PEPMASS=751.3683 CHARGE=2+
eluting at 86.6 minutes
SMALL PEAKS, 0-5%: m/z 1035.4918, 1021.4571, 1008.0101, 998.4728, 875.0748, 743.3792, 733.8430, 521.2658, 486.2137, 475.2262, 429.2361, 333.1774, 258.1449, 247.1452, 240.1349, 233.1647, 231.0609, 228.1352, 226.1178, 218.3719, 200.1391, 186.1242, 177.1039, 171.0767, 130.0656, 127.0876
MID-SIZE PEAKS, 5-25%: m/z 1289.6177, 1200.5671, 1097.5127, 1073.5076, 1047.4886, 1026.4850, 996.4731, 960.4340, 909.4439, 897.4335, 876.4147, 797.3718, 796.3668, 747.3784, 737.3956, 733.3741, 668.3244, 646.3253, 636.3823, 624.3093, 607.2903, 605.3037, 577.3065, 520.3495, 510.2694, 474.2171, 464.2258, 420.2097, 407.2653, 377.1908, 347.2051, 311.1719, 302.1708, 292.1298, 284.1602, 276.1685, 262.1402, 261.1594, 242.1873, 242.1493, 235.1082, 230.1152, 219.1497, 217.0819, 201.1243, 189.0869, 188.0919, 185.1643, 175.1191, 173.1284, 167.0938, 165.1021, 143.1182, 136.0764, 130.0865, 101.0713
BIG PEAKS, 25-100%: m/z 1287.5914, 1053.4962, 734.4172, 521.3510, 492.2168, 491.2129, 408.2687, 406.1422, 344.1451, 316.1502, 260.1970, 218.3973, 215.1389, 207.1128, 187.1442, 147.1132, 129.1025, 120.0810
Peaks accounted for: 175.12 y1 +R; 276.17 y2 +T; 347.21 y3 +A; 510.27 y4 +Y; 624.31 y5 +N; 737.40 y6 +L; 909.44 y7 +D(+57.02); 996.47 y8 +S; 1053.50 y9 +G; 1200.57 y10 +F; 1287.59 y11 +S; 215.14 b2 +TL; 302.17 b3 +S; 607.29 y5-NH3; 1035.49 y9-H2O; 284.16 b3-H2O; 187.14 a2; 292.13 int SFG; 120.08 Imm-F; 136.08 Imm-Y
Peptide call: TLSFGSD(+57.02)LNYATR
Probability correct: 90%
Alternatives: none
Formula: C65H100N18O23
Monoisotopic mass: 1500.7209 Da
Mass error: +0.8 ppm
Explained intensity: 29%
Backbone bonds with an ion: 11 of 12
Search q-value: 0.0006
Protein match: Eukaryotic translation initiation factor 3 subunit A (EIF3A, Q14152)
Residues: 490-502
Taxon: Homo sapiens
Residues the ladder does not order: T1-L2

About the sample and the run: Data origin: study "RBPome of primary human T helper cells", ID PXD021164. Species of origin: Homo sapiens. Experimental condition: material: CD4+ T helper cells (TH0 culture); treatment: UV crosslinking; extract: oligo-dT RNA interactome capture eluate, RNase treated. The digest was prepared with trypsin. The fragmentation method was HCD, and the measurements were made on Q Exactive HF.